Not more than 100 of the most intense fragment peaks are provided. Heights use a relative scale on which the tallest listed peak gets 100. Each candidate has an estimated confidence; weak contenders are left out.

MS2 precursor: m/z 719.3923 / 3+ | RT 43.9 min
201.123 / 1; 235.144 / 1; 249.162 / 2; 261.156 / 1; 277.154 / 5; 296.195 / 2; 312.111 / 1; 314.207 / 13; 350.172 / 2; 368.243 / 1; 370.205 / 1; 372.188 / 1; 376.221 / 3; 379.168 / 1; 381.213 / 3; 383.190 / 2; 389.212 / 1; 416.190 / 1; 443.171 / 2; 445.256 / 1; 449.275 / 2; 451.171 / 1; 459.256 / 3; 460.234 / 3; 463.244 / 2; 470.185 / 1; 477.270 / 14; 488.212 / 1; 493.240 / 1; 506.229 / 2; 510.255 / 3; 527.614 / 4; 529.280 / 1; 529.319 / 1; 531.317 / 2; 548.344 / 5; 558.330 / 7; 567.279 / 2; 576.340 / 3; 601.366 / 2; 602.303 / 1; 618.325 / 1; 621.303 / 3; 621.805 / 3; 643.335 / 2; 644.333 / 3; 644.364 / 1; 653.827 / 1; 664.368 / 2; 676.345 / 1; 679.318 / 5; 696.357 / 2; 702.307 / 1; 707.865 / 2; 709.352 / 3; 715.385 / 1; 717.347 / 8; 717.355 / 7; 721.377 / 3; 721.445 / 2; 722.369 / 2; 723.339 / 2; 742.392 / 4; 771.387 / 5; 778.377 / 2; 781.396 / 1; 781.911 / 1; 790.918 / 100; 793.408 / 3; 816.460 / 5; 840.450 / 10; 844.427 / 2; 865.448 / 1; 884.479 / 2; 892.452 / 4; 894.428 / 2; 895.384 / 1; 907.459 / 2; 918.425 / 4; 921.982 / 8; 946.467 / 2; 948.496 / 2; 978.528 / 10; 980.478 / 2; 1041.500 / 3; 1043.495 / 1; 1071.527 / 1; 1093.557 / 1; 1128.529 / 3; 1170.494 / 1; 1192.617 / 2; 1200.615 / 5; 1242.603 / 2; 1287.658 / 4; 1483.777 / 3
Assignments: 790.918 y15++, 477.270 b4+, 314.207 b3+, 840.450 y16++, 978.528 y18++, 921.982 y17++, 558.330 b5-H2O+, 277.154 int(LY), 548.344 a5+, 1200.615 y11+, 1287.658 y12+, 742.392 y14++, 376.221 int(LYV), 576.340 b5+, 381.213 int(PPVS), 644.333 y12++, 1483.777 y14+, 459.256 b4-H2O+, 449.275 a4+, 296.195 b3-H2O+, 601.366 y5+, 249.162 int(LY-CO), 884.479 b17++, 389.212 y3+, 781.911 y15-H2O++, 372.188 y3-NH3+, 201.123 b2+, 370.205 int(PSGK)
Sequences that fit:
1. SILYVPPVSPSGKDDIVNQK, 90%
Monoisotopic mass: 2155.1525 Da
Precursor mass error: +1.2 ppm

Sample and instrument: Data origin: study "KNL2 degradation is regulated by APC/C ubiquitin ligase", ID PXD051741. Species of origin: Arabidopsis thaliana. Sample conditions: extract: IgG bead affinity purification, in-gel tryptic digest. The proteins underwent trypsin digestion. For these measurements the instrument was maXis.